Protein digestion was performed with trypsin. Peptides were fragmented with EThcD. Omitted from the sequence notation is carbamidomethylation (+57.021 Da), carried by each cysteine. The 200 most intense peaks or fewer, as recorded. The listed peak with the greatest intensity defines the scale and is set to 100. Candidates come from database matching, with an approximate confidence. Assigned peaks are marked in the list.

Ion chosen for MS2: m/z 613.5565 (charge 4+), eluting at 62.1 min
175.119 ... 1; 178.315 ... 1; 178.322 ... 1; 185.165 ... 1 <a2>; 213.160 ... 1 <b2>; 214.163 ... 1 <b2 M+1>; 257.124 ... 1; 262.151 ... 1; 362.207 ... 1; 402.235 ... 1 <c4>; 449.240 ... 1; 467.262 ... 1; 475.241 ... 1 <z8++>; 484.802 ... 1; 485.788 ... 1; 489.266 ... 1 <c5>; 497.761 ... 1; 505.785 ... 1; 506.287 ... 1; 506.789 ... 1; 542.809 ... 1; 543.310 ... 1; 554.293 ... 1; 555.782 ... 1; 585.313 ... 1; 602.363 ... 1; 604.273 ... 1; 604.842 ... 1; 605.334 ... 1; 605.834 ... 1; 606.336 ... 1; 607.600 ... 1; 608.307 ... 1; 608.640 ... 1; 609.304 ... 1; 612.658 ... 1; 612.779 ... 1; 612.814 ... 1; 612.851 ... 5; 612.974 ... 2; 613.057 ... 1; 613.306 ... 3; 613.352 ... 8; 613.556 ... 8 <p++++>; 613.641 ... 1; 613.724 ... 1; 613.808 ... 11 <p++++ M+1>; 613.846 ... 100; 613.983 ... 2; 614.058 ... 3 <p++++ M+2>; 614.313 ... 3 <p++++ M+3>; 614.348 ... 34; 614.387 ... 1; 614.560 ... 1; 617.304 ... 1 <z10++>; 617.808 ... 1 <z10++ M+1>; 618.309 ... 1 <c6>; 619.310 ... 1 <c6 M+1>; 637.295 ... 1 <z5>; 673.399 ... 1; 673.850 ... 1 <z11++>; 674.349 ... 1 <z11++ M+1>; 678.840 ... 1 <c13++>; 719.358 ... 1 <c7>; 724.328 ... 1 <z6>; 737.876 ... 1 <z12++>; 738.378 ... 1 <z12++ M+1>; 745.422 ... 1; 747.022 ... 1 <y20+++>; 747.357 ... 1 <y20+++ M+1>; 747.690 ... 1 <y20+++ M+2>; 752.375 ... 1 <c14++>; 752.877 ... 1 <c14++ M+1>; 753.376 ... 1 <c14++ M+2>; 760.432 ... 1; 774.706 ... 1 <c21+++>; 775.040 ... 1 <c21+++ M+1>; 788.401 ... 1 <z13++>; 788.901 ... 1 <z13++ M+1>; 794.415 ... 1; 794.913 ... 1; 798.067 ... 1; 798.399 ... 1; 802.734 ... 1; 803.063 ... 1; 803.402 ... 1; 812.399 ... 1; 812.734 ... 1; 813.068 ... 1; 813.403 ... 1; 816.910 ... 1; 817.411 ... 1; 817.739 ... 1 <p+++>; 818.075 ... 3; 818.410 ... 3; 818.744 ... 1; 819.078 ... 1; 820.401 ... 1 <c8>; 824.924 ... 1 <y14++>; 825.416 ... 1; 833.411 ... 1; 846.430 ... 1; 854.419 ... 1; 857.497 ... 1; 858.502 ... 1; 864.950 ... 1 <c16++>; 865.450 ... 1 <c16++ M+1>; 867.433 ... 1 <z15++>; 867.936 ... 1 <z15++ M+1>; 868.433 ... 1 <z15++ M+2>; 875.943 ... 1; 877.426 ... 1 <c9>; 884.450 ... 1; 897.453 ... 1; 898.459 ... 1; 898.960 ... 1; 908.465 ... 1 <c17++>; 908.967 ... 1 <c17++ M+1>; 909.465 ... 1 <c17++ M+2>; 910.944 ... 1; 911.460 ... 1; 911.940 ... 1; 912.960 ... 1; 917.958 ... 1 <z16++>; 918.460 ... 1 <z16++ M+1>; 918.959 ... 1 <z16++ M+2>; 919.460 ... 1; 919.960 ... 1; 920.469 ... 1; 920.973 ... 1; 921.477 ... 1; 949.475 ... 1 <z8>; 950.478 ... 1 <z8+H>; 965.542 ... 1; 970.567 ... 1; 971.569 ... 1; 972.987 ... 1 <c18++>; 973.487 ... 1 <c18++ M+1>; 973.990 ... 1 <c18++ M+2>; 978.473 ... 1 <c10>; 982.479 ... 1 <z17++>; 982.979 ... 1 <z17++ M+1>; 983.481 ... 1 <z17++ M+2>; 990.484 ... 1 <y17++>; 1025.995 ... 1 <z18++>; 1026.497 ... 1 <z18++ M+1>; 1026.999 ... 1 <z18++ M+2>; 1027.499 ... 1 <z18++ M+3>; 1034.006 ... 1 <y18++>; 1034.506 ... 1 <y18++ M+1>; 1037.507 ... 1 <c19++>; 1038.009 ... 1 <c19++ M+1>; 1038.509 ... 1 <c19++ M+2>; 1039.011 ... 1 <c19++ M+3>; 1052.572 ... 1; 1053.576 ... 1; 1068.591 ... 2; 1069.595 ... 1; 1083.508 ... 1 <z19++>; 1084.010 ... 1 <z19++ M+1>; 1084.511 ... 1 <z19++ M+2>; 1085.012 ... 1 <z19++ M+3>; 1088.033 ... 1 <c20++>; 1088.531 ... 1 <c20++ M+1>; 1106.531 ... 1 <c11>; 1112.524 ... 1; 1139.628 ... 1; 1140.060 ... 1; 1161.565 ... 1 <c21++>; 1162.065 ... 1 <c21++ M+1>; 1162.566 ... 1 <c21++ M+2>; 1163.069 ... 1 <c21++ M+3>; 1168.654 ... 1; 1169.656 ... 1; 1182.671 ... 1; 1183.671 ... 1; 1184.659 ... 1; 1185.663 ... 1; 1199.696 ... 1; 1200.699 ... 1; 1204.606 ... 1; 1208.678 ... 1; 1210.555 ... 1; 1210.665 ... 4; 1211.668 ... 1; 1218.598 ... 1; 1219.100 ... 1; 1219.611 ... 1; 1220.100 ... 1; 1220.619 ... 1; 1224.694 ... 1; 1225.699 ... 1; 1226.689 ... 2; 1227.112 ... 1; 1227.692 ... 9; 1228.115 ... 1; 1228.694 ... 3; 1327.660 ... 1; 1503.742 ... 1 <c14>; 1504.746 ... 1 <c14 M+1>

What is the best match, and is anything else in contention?
IVGDSETTGTQIHFKPSEETFK (secure)
Likely co-fragmented peptide: AANPISANLISR (2+), giving y1 175.12, b3 257.12, y2 262.15, b5 467.26, b6 554.29, y5 602.36, y6 673.40, y7 760.43, b10 965.54, y9 970.57, b11 1052.57